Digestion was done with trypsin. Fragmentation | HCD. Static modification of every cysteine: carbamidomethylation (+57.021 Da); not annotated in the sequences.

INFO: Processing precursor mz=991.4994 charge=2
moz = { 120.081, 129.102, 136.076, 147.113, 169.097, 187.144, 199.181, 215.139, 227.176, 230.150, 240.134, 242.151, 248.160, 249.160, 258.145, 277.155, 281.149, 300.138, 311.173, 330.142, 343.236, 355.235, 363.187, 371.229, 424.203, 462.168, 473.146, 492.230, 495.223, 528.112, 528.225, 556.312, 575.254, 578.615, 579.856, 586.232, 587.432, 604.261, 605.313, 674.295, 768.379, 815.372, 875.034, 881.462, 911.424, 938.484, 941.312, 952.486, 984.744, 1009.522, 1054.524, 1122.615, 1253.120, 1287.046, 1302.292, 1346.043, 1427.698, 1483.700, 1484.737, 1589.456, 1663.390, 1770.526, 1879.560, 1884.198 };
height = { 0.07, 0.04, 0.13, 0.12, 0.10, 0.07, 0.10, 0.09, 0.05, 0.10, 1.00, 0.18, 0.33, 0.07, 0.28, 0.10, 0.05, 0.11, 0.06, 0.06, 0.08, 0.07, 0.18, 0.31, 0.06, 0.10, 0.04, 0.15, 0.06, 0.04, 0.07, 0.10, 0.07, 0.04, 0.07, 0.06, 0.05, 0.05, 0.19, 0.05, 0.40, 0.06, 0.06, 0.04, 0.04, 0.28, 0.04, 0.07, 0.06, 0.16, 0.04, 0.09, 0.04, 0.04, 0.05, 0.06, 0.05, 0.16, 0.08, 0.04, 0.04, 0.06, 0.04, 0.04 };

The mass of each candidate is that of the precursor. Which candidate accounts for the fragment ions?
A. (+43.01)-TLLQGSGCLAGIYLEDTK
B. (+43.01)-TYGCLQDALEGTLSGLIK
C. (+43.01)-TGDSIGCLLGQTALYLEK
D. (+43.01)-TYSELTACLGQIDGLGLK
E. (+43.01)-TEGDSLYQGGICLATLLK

Option A: (+43.01)-TLLQGSGCLAGIYLEDTK. Tally of matched b and y ions: 14 for A, 1 for B, 1 for C, 1 for D and 1 for E.

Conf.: 0.99
Identified fragments:
129.102,y1-18
136.076,immonium Y
147.113,y1
199.181,internal-LL-28
227.176,internal-LL
230.150,a2
240.134,b2-18
242.151,internal-LQ
248.160,y2
249.160,internal-IY-28
258.145,b2
277.155,internal-IY
330.142,internal-QGSG
343.236,a3
355.235,internal-LLQ
363.187,y3
371.229,b3
492.230,y4
556.312,b5
605.313,y5
768.379,y6
881.462,y7
938.484,y8
1009.522,y9
1122.615,y10
1483.700,y14